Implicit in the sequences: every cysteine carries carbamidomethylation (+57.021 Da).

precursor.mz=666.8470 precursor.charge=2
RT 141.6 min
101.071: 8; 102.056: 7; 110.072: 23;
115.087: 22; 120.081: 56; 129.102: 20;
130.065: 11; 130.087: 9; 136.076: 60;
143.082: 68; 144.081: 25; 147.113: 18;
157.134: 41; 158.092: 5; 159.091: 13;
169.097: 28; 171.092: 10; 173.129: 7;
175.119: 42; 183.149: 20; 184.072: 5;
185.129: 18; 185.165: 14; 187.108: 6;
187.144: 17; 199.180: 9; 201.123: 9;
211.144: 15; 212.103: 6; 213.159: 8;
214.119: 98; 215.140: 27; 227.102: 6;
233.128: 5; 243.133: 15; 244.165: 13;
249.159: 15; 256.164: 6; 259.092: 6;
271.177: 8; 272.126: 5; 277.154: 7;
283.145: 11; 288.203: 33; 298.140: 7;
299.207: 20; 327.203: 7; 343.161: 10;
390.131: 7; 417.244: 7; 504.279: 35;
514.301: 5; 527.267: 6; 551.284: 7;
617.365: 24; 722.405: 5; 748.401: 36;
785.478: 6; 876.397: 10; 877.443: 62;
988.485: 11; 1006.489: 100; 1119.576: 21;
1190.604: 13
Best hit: AAAIEEMISELR, probability 0.99
Modifications: none
Precursor mass error: +3.0 ppm
Bond coverage: 10 of 11
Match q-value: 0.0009
Protein: K Homology domain-containing protein (vgln-1, Q17832)
Taxon: Caenorhabditis elegans
Termini: one end was not made by the enzyme
Fragment ions: 175.119 y1, 288.203 y2, 417.244 y3, 504.279 y4, 617.365 y5, 748.401 y6, 877.443 y7, 1006.489 y8, 1119.576 y9, 1190.604 y10, 143.082 b2, 214.119 b3, 327.203 b4, 158.092 y1-NH3, 271.177 y2-NH3, 988.485 y8-H2O, 551.284 y9-H2O(2+), 115.087 a2, 299.207 a4, 157.134 AI-CO internal, 173.129 IS-CO internal, 185.129 AI internal, 201.123 IS internal, 215.140 IE-CO internal, 243.133 IE internal, 256.164 AAI internal, 259.092 EE internal, 390.131 EEM internal, 102.056 imm(E)

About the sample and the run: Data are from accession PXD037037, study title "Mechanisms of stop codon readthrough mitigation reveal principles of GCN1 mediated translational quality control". The study's record names Caenorhabditis elegans and Homo sapiens. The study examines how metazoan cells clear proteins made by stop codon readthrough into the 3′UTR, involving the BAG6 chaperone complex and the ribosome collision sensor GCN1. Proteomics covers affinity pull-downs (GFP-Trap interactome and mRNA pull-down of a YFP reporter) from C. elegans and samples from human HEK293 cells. The enzyme used for digestion was trypsin. Instrument = Q Exactive HF; fragmentation = HCD.